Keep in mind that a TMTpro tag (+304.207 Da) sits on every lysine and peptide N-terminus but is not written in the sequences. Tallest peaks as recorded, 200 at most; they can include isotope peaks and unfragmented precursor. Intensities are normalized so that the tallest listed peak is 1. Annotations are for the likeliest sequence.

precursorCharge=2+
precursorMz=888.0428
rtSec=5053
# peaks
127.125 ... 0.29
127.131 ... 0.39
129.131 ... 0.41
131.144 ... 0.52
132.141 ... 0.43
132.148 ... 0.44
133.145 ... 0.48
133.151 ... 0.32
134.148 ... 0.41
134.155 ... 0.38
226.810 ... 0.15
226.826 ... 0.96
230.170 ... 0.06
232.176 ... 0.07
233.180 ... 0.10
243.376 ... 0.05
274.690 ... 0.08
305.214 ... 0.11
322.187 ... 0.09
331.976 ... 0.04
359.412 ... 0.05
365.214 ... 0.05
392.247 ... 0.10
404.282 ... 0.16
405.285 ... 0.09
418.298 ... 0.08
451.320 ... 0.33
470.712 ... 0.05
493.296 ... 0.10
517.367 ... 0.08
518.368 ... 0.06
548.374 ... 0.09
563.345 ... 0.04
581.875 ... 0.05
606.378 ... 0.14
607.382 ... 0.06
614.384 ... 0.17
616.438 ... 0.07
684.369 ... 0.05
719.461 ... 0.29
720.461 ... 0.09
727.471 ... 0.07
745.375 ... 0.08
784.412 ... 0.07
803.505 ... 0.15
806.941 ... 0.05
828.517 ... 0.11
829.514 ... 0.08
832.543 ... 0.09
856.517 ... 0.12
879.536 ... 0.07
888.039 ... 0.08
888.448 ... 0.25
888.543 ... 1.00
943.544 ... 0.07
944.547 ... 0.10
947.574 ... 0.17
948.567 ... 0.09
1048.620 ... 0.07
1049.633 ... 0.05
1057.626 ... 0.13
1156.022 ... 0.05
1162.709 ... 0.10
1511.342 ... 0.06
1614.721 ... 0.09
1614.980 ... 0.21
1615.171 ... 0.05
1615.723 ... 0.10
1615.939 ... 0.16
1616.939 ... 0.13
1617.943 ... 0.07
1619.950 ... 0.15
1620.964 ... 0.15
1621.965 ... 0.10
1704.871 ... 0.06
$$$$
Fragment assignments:
131.144	reporter
133.145	reporter
132.148	reporter
132.141	reporter
129.131	reporter
134.148	reporter
127.131	reporter
134.155	reporter
451.320	y1
133.151	reporter
719.461	b4
127.125	reporter
614.384	y2
947.574	b6
606.378	b3
828.517	y4
305.214	whole tag
392.247	b1
493.296	b2
832.543	b5
720.461	b4+i
829.514	y4+i
727.471	y3
1048.620	b7
943.544	y5
879.536	precursor-NH3²⁺
607.382	b3+i
Best match: STLIIDTLYK (prob. 99%)
Modified residues: only the fixed ones
Calculated monoisotopic mass: 1774.0737 Da
Bond coverage: 9 of 9
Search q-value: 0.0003
Precursor neutral mass: 1774.071 Da

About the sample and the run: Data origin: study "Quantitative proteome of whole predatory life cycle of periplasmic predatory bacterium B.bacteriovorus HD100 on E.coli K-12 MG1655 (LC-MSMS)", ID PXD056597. Organism(s): Bdellovibrio bacteriovorus HD100. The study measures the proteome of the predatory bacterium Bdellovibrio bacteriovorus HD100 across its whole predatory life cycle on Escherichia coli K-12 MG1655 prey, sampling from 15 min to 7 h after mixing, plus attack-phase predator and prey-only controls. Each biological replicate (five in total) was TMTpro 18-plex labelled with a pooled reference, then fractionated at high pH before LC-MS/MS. Experimental condition: strain: HD100 and K-12 MG1655; material: cell pellet; genotype: wild type; medium: Ca/HEPES buffer. Digest: trypsin. Acquired on Orbitrap Fusion Lumos.